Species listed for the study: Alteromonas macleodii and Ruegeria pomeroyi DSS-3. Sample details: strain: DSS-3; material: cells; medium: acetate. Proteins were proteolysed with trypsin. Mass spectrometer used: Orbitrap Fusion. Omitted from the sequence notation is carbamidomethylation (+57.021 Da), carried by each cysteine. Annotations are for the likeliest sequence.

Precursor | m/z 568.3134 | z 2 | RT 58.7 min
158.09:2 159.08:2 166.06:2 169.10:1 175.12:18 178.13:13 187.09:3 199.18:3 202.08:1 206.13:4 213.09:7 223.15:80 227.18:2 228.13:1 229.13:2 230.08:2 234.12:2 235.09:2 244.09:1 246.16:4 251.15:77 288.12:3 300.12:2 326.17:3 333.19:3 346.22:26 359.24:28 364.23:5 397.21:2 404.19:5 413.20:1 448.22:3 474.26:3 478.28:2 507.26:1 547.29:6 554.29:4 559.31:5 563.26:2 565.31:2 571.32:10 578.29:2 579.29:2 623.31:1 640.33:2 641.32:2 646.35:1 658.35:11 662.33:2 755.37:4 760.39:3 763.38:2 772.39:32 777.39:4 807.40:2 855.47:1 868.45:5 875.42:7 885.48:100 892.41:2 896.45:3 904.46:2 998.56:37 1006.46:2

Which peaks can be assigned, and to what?
175.12 -> y_1, 246.16 -> y_2, 359.24 -> y_3, 571.32 -> y_5, 658.35 -> y_6, 772.39 -> y_7, 885.48 -> y_8, 998.56 -> y_9, 251.15 -> b_2, 364.23 -> b_3, 478.28 -> b_4, 565.31 -> b_5, 777.39 -> b_7, 158.09 -> y_1-NH3, 229.13 -> y_2-NH3, 554.29 -> y_5-NH3, 641.32 -> y_6-NH3, 755.37 -> y_7-NH3, 868.45 -> y_8-NH3, 346.22 -> b_3-H2O, 223.15 -> a_2, 559.31 -> prec-H2O(2+), 199.18 -> int. LL-CO, 202.08 -> int. NS, 213.09 -> int. PD, 227.18 -> int. LL, 228.13 -> int. LN, 300.12 -> int. SPD, 326.17 -> int. PDI, 397.21 -> int. PDIA, 413.20 -> int. SPDI

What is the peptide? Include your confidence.
HLLNSPDIAR, probability 99%
Further peaks fit a co-eluting peptide: MMDNVVDASR (2+), giving 333.19 -> y_3, 547.29 -> y_5, 646.35 -> y_6, 760.39 -> y_7, 875.42 -> y_8, 1006.46 -> y_9